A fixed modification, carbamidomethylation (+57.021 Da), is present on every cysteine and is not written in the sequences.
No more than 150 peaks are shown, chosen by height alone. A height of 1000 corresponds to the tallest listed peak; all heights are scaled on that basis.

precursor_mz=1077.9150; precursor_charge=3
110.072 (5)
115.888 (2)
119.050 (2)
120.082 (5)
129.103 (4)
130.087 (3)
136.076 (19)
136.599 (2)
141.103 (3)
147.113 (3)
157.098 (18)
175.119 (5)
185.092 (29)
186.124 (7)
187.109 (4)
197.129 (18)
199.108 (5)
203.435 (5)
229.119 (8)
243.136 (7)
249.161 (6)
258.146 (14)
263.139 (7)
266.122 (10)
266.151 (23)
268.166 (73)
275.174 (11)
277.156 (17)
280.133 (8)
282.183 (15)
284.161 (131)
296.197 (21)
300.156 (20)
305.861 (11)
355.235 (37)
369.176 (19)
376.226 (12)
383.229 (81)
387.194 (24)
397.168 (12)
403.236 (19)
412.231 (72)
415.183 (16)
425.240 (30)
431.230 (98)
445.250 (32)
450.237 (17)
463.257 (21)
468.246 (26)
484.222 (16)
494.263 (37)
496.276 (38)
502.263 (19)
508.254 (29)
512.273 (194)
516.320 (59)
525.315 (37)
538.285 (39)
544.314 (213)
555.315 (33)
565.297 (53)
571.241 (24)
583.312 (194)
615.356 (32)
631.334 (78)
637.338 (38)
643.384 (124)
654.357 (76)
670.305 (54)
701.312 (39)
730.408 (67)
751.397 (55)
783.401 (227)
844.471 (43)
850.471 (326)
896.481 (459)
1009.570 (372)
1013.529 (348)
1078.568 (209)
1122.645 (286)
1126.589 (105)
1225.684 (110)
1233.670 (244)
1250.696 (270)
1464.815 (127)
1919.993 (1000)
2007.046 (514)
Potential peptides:
1. SPVVEAPAVYLVSPTEENVQLLLEELHQK: high, 99%
Error: +4.9 ppm | Cleavages seen: 20 of 28 | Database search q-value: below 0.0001
Peak annotations:
  110.072 Imm-H
  129.103 y1-H2O
  130.087 y1-NH3
  136.076 Imm-Y
  147.113 y1
  157.098 a2
  185.092 b2
  187.109 int VS
  197.129 int PV
  199.108 int PT
  229.119 int VE
  243.136 int LE
  249.161 int YL-CO
  258.146 y2-NH3
  263.139 int VY
  266.151 b3-H2O
  268.166 int PAV
  275.174 y2
  277.156 int YL
  284.161 b3
  296.197 int PVV
  300.156 int VEA
  355.235 a4
  369.176 int EAPA
  376.226 int VYL
  383.229 b4
  412.231 y3
  415.183 int SPTE
  425.240 int PVVE
  431.230 int PAVY
  463.257 int YLVS
  494.263 b5-H2O
  496.276 y8-H2O 2+
  508.254 int ELHQ
  512.273 b5
  525.315 y4
  544.314 int PAVYL
  555.315 a6
  565.297 b6-H2O
  571.241 int PTEEN
  583.312 b6
  637.338 y5-NH3
  643.384 int PAVYLV
  654.357 y5
  670.305 int PTEENV
  751.397 b8
  783.401 y6
  850.471 b9
  896.481 y7
  1009.570 y8
  1013.529 b10
  1122.645 y9
  1225.684 b12
  1233.670 y10-NH3
  1250.696 y10
  1919.993 y16
  2007.046 y17

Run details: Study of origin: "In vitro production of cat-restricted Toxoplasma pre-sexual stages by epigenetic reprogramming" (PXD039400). The study covers Homo sapiens and Toxoplasma gondii RH. Digested with trypsin. The instrument used was Q Exactive HF.